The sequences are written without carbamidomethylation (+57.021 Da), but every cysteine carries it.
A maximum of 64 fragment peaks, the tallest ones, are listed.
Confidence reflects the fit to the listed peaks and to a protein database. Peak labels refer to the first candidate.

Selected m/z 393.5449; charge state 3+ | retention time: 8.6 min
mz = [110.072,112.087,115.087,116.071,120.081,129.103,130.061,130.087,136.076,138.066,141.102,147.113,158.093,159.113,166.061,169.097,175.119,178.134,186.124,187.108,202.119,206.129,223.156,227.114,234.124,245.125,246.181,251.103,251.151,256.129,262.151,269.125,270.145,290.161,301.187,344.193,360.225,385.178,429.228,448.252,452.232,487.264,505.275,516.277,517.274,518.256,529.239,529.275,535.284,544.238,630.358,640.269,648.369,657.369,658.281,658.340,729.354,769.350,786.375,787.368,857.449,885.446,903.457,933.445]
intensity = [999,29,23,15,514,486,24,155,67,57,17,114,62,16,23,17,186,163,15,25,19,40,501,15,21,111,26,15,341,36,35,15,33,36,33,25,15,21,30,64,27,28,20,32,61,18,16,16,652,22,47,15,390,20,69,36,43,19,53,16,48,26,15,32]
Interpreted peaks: 147.11: y1 +K; 246.18: y2 +V; 360.23: y3 +N; 903.46: y7; 452.23: y7++; 516.28: y8++ +K; 933.45: b7; 129.10: y1-H2O; 130.09: y1-NH3; 885.45: y7-H2O; 112.09: imm. R-NH3; 120.08: imm. F
Proposed peptide: FKEREENVK
Probability correct: 0.99
Close rivals: none
Modified residues: none
Formula: C51H83N15O17
Mass error: +3.2 ppm
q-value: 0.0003
Neutral mass: 1177.613 Da
Residues whose order the peaks leave open: E3-E6

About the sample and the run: Sample species: Mus musculus. Experimental condition: strain: C57BL/6J; material: isolated lung alveolar type 2 cells; genotype: Sftpc I73T knock-in with Emc3 deletion in AT2 cells (I73T/CreERT;Emc3 flox/flox). Proteolysis was carried out with trypsin. Which instrument and fragmentation? Q Exactive HF and HCD.